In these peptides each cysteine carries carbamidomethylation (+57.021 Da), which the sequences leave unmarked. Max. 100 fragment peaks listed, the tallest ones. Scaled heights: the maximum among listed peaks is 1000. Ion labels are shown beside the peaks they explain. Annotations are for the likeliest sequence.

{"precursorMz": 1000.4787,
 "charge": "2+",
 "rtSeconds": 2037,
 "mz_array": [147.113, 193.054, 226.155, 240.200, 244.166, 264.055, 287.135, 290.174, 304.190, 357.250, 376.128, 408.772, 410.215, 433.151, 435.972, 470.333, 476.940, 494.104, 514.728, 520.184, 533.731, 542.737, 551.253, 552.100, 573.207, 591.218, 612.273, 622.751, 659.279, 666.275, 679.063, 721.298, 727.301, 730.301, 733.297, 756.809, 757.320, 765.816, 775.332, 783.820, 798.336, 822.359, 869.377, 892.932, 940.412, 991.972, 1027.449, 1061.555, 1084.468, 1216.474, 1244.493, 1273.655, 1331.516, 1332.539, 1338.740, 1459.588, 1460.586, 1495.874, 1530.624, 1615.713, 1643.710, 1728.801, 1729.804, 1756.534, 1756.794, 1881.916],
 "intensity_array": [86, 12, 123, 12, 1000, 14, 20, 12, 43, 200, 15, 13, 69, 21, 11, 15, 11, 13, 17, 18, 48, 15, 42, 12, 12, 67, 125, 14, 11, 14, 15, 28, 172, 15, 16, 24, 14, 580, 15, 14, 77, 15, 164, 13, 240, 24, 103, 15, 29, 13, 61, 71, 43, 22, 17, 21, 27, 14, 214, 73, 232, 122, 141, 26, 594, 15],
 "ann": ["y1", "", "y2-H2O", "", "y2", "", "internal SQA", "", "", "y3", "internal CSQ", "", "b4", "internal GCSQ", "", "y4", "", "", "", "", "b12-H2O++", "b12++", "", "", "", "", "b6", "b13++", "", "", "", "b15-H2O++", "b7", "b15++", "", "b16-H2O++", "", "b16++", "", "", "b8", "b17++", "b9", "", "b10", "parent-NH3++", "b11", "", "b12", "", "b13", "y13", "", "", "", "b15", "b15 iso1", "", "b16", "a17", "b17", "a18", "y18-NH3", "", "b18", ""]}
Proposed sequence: RN[-17.0265]GVSDDAAASGCSQAIIPK (0.70)

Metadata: The specimen is from Synechocystis sp. PCC 6803 substr. GT-I. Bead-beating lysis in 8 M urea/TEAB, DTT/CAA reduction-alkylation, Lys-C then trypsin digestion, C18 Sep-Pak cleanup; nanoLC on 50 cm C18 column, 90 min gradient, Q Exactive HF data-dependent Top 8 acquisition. Conditions of this sample: strain: PCC 6803 substrain GT-I; material: cells; medium: BG-11; setting: turbidostat photobioreactor, artificial day-night light regime, 7% CO2. Enzymatic digestion was performed using trypsin. The fragmentation method was HCD, and the measurements were made on Q Exactive HF.